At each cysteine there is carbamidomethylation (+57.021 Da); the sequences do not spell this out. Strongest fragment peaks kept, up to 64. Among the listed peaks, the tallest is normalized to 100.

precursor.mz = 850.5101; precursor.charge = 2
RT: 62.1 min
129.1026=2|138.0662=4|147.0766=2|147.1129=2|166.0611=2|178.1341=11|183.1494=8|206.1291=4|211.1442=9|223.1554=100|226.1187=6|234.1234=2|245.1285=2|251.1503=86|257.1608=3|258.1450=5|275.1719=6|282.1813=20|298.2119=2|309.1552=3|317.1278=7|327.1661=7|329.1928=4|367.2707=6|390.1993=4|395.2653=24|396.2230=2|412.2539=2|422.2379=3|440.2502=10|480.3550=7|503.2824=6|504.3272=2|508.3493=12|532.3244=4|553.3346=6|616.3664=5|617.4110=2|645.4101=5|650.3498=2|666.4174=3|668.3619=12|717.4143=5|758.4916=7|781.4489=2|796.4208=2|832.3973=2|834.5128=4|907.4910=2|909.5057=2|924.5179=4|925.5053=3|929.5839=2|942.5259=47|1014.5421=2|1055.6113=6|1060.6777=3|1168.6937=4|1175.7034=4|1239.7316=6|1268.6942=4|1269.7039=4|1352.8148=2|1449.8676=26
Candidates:
  HLPLALLPQTLLDQK (secure)
PTMs: none; Monoisotopic mass: 1699.0032 Da; Backbone bonds with an ion: 12 of 14
Matched peaks: 129.1026: y1-H2O, 147.1129: y1, 183.1494: int. LP-CO, 211.1442: int. LP, 223.1554: a2, 226.1187: int. PQ, 251.1503: b2, 257.1608: y2-H2O, 258.1450: y2-NH3, 275.1719: y2, 282.1813: int. PLA, 298.2119: int. LAL, 309.1552: int. PQT-H2O, 327.1661: int. PQT, 390.1993: y3, 395.2653: int. LPLA, 440.2502: int. LPQT, 503.2824: y4, 504.3272: a5, 508.3493: int. PLALL, 532.3244: b5, 553.3346: int. PQTLL, 616.3664: y5, 617.4110: a6, 645.4101: b6, 668.3619: int. PQTLLD, 717.4143: y6, 758.4916: b7, 924.5179: y8-H2O, 925.5053: y8-NH3, 942.5259: y8, 1055.6113: y9, 1168.6937: y10, 1239.7316: y11, 1352.8148: y12, 1449.8676: y13

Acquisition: The sample comes from Homo sapiens. The sample: clinical group: histologically normal; time: adult; material: monocytes; extract: basic reversed-phase peptide fractionation; method: basic reversed-phase fractionation, LTQ Orbitrap Elite; fraction: 06. Tandem mass spectra were obtained by HCD.